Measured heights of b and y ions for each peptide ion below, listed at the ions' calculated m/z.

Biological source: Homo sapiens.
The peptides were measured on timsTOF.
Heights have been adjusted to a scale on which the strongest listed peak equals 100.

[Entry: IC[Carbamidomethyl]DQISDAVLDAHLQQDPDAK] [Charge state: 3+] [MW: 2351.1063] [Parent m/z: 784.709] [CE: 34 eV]
218.150: 45 (y2)
274.122: 26 (b2)
389.149: 15 (b3)
430.230: 56 (y4)
517.208: 65 (b4)
619.294: 25 (y11 2+)
630.292: 44 (b5)
673.315: 34 (y6)
675.836: 25 (y12 2+)
717.324: 25 (b6)
725.370: 28 (y13 2+)
760.889: 46 (y14 2+)
776.377: 33 (b14 2+)
801.374: 22 (y7)
818.402: 46 (y15 2+)
861.918: 100 (y16 2+)
903.388: 34 (b8)
904.436: 36 (b16 2+)
914.458: 43 (y8)
918.460: 50 (y17 2+)
961.949: 85 (b17 2+)
982.490: 41 (y18 2+)
1002.456: 18 (b9)
1010.476: 34 (b18 2+)
1040.003: 34 (y19 2+)
1051.517: 22 (y9)
1067.989: 24 (b19 2+)
1120.018: 34 (y20 2+)
$$$$

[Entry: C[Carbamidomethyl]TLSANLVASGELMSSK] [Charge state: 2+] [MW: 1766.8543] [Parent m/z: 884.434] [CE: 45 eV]
321.177: 100 (y3)
375.170: 26 (b3)
452.217: 32 (y4)
462.202: 18 (b4)
533.239: 24 (b5)
565.301: 62 (y5)
647.282: 20 (b6)
751.365: 56 (y7)
760.366: 78 (b7)
838.398: 28 (y8)
859.434: 30 (b8)
909.435: 54 (y9)
930.471: 74 (b9)
1008.503: 44 (y10)
1074.525: 52 (b11)
1121.587: 37 (y11)
1235.630: 38 (y12)
1316.651: 15 (b13)
1393.699: 21 (y14)
1506.783: 49 (y15)
$$$$

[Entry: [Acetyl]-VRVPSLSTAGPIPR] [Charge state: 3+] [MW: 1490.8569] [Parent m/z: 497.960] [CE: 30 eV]
391.232: 87 (b7 2+)
456.269: 100 (y9 2+)
477.274: 87 (b9 2+)
494.309: 76 (b4)
499.785: 73 (y10 2+)
581.341: 81 (b5)
694.425: 23 (b6)
711.415: 97 (y7)
798.447: 33 (y8)
$$$$

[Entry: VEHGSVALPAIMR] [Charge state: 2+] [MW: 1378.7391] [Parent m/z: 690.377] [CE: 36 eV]
366.177: 100 (b3)
423.199: 25 (b4)
510.231: 40 (b5)
587.333: 22 (y5)
609.299: 26 (b6)
680.336: 17 (b7)
700.417: 20 (y6)
771.455: 26 (y7)
793.420: 21 (b8)
870.523: 33 (y8)
957.555: 30 (y9)
1014.576: 52 (y10)
1151.635: 13 (y11)
$$$$

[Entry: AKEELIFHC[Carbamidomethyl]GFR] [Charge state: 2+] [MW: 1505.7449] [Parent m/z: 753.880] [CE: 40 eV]
329.182: 92 (b3)
379.209: 39 (y3)
539.240: 36 (y4)
571.309: 100 (b5)
676.298: 62 (y5)
684.393: 39 (b6)
823.367: 77 (y6)
831.461: 42 (b7)
936.451: 7 (y7)
968.520: 27 (b8)
1049.535: 73 (y8)
1128.551: 23 (b9)
1178.578: 32 (y9)
1307.620: 19 (y10)
$$$$